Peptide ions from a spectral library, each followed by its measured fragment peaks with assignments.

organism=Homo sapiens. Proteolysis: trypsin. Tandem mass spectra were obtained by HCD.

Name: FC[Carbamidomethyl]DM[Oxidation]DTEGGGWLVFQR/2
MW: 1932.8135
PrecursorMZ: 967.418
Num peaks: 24
110.071 335
120.081 965 imm. F
129.103 458
136.076 999
165.102 335
175.120 437 y1
226.121 440
251.120 356
303.176 272 y2
308.109 308 b2
423.133 266 b3
450.247 955 y3
549.317 603 y4
588.311 319
662.407 323 y5
716.374 381
1019.541 959 y9
1148.590 715 y10
1249.641 650 y11
1364.649 389 y12
1454.771 284
1457.612 270
1508.633 266
1626.780 276
Assignment confidence: 0.99